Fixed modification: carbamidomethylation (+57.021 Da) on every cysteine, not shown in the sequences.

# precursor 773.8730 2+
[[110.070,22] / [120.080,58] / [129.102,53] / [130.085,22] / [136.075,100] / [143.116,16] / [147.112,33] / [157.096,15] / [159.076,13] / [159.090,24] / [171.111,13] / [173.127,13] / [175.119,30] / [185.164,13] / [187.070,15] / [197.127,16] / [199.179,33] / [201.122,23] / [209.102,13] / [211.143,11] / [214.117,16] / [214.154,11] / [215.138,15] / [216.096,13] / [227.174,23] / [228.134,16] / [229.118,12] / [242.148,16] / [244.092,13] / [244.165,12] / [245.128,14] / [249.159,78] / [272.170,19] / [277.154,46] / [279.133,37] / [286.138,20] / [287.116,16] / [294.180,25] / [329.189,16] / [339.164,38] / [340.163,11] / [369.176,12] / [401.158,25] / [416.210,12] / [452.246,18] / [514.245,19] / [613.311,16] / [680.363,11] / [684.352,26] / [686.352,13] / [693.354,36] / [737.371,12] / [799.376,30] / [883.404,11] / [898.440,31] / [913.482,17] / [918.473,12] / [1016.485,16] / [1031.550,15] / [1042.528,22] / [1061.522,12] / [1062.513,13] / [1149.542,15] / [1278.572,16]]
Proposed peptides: {"(carb)-LLDEDHTGTVEFK": "90%"}
PTMs: carbamylation on the N-terminus
Error: +0.2 ppm
Bonds covered: 6 of 12
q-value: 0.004
Protein match: Cornulin (CRNN, Q9UBG3)
Location: 60-72
Taxon: Homo sapiens
Order taken from the database: L2-E4, H6-T7, G8-E11
Annotation: Imm-H 110.070 | Imm-F 120.080 | a1 129.102 | y1-NH3 130.085 | y1 147.112 | b1 157.096 | y2-NH3 277.154 | y2 294.180 | b4 514.245 | y6 680.363 | y8 918.473 | y9-NH3 1016.485

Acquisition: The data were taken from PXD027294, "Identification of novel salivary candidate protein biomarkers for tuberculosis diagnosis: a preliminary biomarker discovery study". The sample was prepared from Homo sapiens. Salivary proteins methanol/chloroform precipitated, FASP trypsin digestion, C18 desalting; nanoLC C18 (60 min 6-40% acetonitrile gradient) on Q Exactive Orbitrap, top-10 data-dependent acquisition, positive mode. Conditions of this sample: material: saliva. enzyme=trypsin. Acquired on Q Exactive with HCD.